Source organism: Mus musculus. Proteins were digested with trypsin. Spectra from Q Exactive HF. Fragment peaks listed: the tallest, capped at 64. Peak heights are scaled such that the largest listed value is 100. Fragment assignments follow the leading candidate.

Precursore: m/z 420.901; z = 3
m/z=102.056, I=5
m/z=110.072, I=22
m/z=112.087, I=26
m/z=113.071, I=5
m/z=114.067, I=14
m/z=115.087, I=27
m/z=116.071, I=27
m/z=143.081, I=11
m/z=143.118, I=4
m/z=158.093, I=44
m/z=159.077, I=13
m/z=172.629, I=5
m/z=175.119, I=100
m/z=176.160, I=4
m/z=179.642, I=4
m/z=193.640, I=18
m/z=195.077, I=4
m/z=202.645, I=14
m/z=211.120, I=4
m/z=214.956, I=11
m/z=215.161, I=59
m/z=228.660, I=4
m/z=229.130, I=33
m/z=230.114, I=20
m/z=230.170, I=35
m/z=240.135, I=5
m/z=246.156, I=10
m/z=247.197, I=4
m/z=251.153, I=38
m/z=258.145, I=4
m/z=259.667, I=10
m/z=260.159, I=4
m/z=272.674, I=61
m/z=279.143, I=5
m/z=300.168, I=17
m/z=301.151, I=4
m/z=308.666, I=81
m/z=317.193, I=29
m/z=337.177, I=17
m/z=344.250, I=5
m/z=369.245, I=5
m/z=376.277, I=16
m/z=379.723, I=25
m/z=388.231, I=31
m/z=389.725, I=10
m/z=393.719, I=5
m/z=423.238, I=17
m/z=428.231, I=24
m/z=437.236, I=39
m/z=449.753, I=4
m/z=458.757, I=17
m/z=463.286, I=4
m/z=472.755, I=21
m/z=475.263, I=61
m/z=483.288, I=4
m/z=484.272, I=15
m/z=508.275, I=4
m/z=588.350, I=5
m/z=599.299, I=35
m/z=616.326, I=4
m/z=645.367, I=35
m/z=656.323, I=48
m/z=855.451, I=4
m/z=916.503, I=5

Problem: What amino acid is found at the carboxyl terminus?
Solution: Arginine, written R.

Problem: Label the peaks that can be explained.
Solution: 175.119 y1 +R, 246.156 y2 +A, 317.193 y3 +A, 388.231 y4 +A, 475.263 y5 +S, 588.350 y6 +L, 645.367 y7 +G, 193.640 b1++ +[TMT6plex]-R, 251.153 b2++ +D, 616.326 b3 +D, 308.666 b3++, 337.177 b4++ +G, 393.719 b5++ +L, 437.236 b6++ +S, 472.755 b7++ +A, 508.275 b8++ +A, 158.093 y1-NH3, 229.130 y2-NH3, 300.168 y3-NH3, 483.288 b2-H2O, 484.272 b2-NH3, 599.299 b3-NH3, 656.323 b4-NH3, 855.451 b6-H2O, 428.231 b6-H2O++, 115.087 int(AA-CO), 143.081 int(AA), 159.077 int(SA), 230.114 int(SAA), 240.135 int(GLS-H2O), 258.145 int(GLS), 301.151 int(SAAA), 112.087 immonium R-NH3, 230.170 cleaved tag

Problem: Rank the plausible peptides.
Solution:
1. [TMT6plex]-RDDGLSAAAR | very high